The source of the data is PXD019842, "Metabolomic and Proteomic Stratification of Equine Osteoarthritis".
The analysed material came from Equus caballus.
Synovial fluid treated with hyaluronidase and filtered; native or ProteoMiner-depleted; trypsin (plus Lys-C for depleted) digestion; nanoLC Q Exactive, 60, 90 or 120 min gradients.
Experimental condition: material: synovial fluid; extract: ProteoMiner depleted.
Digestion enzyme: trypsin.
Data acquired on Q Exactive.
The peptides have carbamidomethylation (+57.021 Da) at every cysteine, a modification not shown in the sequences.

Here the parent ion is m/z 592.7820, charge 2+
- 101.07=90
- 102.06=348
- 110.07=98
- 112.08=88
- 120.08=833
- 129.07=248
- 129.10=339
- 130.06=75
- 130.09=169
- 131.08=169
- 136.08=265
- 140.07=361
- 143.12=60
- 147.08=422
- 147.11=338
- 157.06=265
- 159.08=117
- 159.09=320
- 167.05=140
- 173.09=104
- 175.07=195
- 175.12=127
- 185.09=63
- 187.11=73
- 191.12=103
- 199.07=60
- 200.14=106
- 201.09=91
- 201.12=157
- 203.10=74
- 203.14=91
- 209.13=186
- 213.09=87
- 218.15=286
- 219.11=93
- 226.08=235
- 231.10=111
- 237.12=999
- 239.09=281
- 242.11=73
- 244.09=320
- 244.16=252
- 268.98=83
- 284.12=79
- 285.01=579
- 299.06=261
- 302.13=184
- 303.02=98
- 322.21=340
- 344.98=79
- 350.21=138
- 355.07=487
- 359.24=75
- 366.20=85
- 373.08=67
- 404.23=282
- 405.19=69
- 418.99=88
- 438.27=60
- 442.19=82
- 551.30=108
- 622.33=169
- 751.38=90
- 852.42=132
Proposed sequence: SSSATEAFWAK - 0.99
Mods: none
Chemical formula: C53H77N13O18
Calculated monoisotopic mass: 1183.5510 Da
Error: -1.3 ppm
Intensity explained: 42%
What each peak is: 147.11 -> y1, 218.15 -> y2, 404.23 -> y3, 551.30 -> y4, 622.33 -> y5, 751.38 -> y6, 852.42 -> y7, 175.07 -> b2, 129.10 -> y1-H2O, 130.09 -> y1-NH3, 200.14 -> y2-H2O, 201.12 -> y2-NH3, 157.06 -> b2-H2O, 244.09 -> b3-H2O, 147.08 -> a2, 284.12 -> int. ATE-H2O, 302.13 -> int. ATE, 405.19 -> int. AFW, 102.06 -> imm E, 120.08 -> imm F, 159.09 -> imm W